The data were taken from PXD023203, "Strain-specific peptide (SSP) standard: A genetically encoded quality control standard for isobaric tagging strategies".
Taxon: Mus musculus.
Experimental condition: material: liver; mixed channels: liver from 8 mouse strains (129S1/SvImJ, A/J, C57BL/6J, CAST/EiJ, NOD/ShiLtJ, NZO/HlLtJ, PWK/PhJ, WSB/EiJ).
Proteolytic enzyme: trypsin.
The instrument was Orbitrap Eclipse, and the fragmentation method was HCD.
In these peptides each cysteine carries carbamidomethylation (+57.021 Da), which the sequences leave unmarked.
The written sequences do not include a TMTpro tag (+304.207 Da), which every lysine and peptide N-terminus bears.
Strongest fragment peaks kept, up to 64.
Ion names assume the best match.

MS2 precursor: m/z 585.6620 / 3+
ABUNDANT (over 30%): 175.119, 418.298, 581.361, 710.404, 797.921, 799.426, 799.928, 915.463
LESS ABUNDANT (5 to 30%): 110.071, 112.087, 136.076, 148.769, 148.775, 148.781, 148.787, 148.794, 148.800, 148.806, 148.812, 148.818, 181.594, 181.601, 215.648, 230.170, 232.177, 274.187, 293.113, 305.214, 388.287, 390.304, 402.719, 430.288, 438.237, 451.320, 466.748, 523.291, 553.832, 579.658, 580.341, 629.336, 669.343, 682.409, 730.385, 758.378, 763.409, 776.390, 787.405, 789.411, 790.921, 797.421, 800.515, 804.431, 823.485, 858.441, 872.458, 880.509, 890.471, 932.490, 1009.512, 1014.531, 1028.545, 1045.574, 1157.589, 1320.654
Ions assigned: 175.119 [y1], 430.288 [y3], 215.648 [y3++], 804.431 [y7], 402.719 [y7++], 438.237 [y8++], 932.490 [y9], 466.748 [y9++], 1045.574 [y10], 523.291 [y10++], 669.343 [y12++], 418.298 [b1], 581.361 [b2], 710.404 [b3], 823.485 [b4], 880.509 [b5], 629.336 [y5-NH3], 730.385 [y6-NH3], 787.405 [y7-NH3], 858.441 [y8-NH3], 915.463 [y9-NH3], 1028.545 [y10-NH3], 1157.589 [y11-NH3], 1320.654 [y12-NH3], 390.304 [a1], 682.409 [a3], 579.658 [p-H2O+++], 293.113 [int. YE], 112.087 [Imm-R-NH3], 136.076 [Imm-Y], 305.214 [tag ion]
Rank 1: LYEIGAGTSEVRR (99%)
Modified residues: only the fixed ones
Precursor error: -0.3 ppm
Share of listed intensity explained: 55%
Taxon: Mus musculus
Precursor neutral mass: 1753.964 Da
Order not fixed by the main ion series: G7-E10, V11-R12